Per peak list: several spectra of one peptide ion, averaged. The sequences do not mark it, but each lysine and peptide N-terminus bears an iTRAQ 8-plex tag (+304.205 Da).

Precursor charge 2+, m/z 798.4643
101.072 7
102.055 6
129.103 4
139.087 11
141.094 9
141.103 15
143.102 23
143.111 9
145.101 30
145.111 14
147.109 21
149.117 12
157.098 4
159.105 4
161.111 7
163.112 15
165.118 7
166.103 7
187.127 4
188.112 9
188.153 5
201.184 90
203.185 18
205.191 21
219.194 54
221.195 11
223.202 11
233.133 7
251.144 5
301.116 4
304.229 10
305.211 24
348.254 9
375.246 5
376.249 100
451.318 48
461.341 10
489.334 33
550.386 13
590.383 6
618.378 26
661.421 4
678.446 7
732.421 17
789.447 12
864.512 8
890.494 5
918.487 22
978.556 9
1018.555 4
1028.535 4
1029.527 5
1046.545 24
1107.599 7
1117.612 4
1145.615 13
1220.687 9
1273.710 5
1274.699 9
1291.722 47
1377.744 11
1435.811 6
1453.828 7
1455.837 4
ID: ALENGEQVK
Assignment confidence: 99%
Chemical formula: C55[13C]14H118N18[15N]2O22
Intensity explained: 45%
Fragment assignments: 101.07 Imm-Q | 102.06 Imm-E | 301.12 ENG internal | 305.21 whole tag | 348.25 a1 | 376.25 b1 | 451.32 y1 | 461.34 a2 | 489.33 b2 | 550.39 y2 | 590.38 a3 | 618.38 b3 | 661.42 y3-NH3 | 678.45 y3 | 732.42 b4 | 789.45 b5 | 864.51 y5 | 890.49 a6 | 918.49 b6 | 978.56 y6 | 1018.56 a7 | 1028.54 b7-H2O | 1029.53 b7-NH3 | 1046.55 b7 | 1107.60 y7 | 1117.61 a8 | 1145.62 b8 | 1220.69 y8

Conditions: Biological source: Escherichia coli. The fragmentation method was HCD.